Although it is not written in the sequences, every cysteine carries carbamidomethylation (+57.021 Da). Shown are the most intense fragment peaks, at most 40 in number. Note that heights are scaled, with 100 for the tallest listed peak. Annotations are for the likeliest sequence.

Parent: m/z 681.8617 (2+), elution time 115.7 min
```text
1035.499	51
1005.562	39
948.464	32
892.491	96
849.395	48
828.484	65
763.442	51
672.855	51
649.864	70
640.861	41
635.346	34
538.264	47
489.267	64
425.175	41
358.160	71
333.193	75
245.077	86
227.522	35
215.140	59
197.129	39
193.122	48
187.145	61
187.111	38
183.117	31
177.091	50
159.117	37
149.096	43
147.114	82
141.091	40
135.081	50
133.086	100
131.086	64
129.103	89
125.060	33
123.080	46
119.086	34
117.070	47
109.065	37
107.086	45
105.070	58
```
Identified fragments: y1 (147.11), y5 (635.35), y6 (763.44), y7 (892.49), y8 (1005.56), b2 (245.08), b3 (358.16), y1-H2O (129.10), y7-CH4SO (828.48), precursor-CH4SO++ (649.86), precursor-H2O++ (672.86)
Hits:
1. EDLIEKLEM[Oxidation]VK (secure)
Modified residues: oxidation on M9 | Calculated mass: 1361.7112 Da | Bond coverage: 6 of 10 | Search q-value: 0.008 | Species: Saccharomyces cerevisiae | Neutral mass: 1361.709 Da

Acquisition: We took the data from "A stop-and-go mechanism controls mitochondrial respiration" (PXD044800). The material is from Saccharomyces cerevisiae. Conditions of this sample: material: mitochondria. Protease for the digest: trypsin. The instrument used was Orbitrap Exploris 480.